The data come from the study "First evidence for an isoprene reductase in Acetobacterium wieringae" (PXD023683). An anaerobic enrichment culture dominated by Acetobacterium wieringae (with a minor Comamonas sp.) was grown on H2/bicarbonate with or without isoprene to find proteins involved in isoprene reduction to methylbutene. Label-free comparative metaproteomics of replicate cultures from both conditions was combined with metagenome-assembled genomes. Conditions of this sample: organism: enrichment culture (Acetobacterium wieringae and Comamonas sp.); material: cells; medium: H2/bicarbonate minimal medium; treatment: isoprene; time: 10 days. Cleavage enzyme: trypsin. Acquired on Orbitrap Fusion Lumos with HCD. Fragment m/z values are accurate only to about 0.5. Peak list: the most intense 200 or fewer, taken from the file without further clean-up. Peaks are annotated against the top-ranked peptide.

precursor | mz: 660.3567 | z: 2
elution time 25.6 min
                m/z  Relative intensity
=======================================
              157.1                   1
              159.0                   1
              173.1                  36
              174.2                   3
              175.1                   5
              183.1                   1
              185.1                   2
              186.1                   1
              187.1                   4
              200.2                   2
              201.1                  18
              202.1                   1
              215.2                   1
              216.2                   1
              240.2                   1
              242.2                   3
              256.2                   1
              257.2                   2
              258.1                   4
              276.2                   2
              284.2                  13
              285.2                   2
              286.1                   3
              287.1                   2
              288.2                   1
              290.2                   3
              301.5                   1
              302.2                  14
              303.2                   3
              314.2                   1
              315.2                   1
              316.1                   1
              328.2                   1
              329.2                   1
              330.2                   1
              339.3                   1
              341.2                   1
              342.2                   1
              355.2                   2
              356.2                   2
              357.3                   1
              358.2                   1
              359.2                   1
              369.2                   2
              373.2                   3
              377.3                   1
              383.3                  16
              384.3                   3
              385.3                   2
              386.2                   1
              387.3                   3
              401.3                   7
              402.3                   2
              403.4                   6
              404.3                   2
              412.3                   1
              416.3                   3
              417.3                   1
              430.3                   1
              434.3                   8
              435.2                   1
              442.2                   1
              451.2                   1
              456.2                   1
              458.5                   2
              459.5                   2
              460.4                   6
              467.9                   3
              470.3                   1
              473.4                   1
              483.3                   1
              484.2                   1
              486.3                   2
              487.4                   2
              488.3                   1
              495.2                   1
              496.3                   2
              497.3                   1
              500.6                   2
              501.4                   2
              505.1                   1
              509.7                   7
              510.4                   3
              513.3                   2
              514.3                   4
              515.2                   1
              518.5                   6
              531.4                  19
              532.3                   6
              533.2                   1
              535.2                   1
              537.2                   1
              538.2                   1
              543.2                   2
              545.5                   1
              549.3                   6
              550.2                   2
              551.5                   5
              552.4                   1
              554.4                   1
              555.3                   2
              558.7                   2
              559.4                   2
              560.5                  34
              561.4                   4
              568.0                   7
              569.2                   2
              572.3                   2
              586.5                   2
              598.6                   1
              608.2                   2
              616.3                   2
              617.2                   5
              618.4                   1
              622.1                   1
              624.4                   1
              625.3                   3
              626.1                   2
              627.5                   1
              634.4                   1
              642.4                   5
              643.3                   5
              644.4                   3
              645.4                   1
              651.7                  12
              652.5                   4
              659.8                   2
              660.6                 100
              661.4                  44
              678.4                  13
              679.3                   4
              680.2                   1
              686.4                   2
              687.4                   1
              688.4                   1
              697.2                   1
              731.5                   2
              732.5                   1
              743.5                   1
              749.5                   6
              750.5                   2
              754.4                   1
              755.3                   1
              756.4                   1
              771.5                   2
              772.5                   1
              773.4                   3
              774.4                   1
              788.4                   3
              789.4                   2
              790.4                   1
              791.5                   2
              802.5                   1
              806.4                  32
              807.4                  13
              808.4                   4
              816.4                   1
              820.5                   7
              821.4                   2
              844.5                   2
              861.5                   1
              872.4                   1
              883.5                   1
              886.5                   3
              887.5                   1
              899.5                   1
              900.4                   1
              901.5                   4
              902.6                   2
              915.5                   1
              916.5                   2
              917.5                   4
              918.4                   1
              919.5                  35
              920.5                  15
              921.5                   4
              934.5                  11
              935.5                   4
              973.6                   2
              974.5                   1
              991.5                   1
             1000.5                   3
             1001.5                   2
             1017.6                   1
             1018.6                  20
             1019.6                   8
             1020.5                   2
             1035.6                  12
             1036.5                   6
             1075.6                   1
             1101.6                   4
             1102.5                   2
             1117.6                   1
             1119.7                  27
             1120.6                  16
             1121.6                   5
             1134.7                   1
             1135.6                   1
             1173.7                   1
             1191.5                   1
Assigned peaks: 276.2 (y2), 377.3 (y3), 434.3 (y4), 549.3 (y5), 678.4 (y6), 806.4 (y7), 919.5 (y8), 460.4 (y8^2+), 1018.6 (y9), 1119.7 (y10), 560.5 (y10^2+), 201.1 (b2), 302.2 (b3), 401.3 (b4), 514.3 (b5), 642.4 (b6), 771.5 (b7), 886.5 (b8), 1173.7 (b11), 258.1 (y2-H2O), 416.3 (y4-H2O), 788.4 (y7-H2O), 901.5 (y8-H2O), 1000.5 (y9-H2O), 1101.6 (y10-H2O), 183.1 (b2-H2O), 284.2 (b3-H2O), 383.3 (b4-H2O), 624.4 (b6-H2O), 173.1 (a2), 373.2 (a4), 486.3 (a5), 651.7 (parent-H2O^2+), 402.3 (b4 isotope), 417.3 (y4-H2O isotope), 435.2 (y4 isotope), 515.2 (b5 isotope), 550.2 (y5 isotope), 679.3 (y6 isotope), 772.5 (b7 isotope), 789.4 (y7-H2O isotope), 807.4 (y7 isotope), 887.5 (b8 isotope), 920.5 (y8 isotope), 1001.5 (y9-H2O isotope), 1019.6 (y9 isotope), 1102.5 (y10-H2O isotope), 1120.6 (y10 isotope)
Best candidate: SITVIKEDGTEK
Confidence: very high, 99%
Formula: C56H98N14O22 | Explained intensity: 46% | Cleavages seen: 10 of 11 | Neutral mass: 1318.699 Da | Residues whose order the peaks leave open: S1-I2